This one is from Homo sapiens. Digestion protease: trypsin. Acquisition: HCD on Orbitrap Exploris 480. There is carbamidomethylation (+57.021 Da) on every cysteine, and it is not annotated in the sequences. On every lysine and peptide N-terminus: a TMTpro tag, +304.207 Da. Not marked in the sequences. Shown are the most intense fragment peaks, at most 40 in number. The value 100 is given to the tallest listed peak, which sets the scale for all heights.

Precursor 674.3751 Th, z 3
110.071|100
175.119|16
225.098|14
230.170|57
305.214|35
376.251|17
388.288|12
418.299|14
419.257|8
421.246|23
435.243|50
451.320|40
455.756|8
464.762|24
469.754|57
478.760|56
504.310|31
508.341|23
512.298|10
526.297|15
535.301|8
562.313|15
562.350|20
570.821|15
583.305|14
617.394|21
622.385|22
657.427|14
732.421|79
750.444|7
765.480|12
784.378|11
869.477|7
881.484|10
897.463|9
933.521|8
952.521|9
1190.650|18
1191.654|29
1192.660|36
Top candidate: AQIN[Deamidated]HSIAMQNGK (confidence 0.99)
PTMs: deamidation on N4 | Error: +0.7 ppm | Explained intensity: 63% | Backbone bonds with an ion: 12 of 12 | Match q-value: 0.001 | Protein: Myozenin-2 (MYOZ2, Q9NPC6) | Protein's organism: Homo sapiens | Measured neutral mass: 2020.103 Da | Residues whose order the peaks leave open: none
Labelled peaks:
ion	m/z
immonium H	110.071
b4	732.421
b6-H2O(2+)	469.754
b6(2+)	478.760
b5(2+)	435.243
y1	451.320
intact tag	305.214
b2	504.310
y2	508.341
y3	622.385
b3	617.394
b1	376.251
b8(2+)	570.821
b7-H2O(2+)	526.297
int(HS)	225.098
y5	881.484
y6	952.521
b7(2+)	535.301
y4	750.444
b5	869.477